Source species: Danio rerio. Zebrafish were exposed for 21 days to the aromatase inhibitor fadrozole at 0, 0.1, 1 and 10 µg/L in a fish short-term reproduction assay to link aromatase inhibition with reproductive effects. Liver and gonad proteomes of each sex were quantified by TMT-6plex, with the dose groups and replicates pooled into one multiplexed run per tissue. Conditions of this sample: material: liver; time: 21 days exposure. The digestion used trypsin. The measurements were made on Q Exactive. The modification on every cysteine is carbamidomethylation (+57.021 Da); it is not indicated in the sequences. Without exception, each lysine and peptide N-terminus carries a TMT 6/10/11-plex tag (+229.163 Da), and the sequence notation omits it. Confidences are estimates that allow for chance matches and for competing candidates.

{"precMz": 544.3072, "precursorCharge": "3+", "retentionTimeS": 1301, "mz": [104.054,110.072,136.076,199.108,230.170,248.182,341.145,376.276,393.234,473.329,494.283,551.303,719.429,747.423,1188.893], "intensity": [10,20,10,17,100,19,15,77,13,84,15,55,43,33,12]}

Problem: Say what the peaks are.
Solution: 376.276 is y1 +K, 473.329 is y2 +P, 393.234 is b1 +Y, 494.283 is b2 +T, 551.303 is b3 +G, 747.423 is b5 +PV, 719.429 is a5, 341.145 is int PEN, 136.076 is immonium Y, 230.170 is tag ion

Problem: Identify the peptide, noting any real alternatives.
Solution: YTGPVPENAPK, firm, 99%

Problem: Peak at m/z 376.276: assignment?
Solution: The annotation at m/z 376.276 is y1, which stands for the last residue (K), charge 1+.

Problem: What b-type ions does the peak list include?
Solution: b1, b2, b3 and b5.

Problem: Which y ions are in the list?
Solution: y1 and y2.

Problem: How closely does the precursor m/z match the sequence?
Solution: Taking 544.3117 as the calculated m/z, the error equals -8.2 ppm.